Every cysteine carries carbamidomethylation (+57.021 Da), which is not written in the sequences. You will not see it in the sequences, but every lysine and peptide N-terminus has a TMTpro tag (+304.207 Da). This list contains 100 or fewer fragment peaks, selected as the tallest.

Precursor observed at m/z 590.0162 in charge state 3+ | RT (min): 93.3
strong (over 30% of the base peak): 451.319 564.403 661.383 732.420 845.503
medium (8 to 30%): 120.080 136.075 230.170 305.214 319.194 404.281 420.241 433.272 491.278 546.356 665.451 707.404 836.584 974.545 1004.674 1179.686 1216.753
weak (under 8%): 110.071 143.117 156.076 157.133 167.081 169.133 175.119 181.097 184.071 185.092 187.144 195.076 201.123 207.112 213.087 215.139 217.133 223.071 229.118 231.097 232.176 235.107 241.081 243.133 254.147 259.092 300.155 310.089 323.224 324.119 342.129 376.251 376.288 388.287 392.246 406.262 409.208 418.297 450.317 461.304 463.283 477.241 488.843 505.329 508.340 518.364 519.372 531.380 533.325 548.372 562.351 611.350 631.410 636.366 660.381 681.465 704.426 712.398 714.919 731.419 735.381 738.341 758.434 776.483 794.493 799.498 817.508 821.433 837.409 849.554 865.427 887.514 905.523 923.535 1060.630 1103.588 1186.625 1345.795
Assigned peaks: y1 at 451.32 | y2 at 564.40 | y3 at 665.45 | y4 at 794.49 | y5 at 923.54 | b1 at 433.27 | b2 at 546.36 | b3 at 661.38 | b4 at 732.42 | b5 at 845.50 | b6 at 974.55 | b7 at 1103.59 | y4-H2O at 776.48 | y5-H2O at 905.52 | b8-H2O at 1186.63 | a2 at 518.36 | a4 at 704.43 | a5 at 817.51 | internal TI-CO at 187.14 | internal LD-CO at 201.12 | internal ET-H2O at 213.09 | internal TI at 215.14 | internal LD at 229.12 | internal ET at 231.10 | internal EE-H2O at 241.08 | internal IE at 243.13 | internal EE at 259.09 | internal LDA at 300.16 | intact tag at 305.21
Candidate: QLDAIEETIK (confident)
Error: -0.4 ppm | Cleavages seen: 9 of 9 | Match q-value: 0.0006 | Protein match: Utrophin (Utrn, E9Q6R7) | Location: 806-815 | Neutral mass: 1767.027 Da

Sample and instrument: Source species: Mus musculus. Conditions of this sample: material: chondrocytes; extract: total protein (unenriched); fraction: 09. enzyme=trypsin. Instrument for these spectra: Orbitrap Fusion Lumos.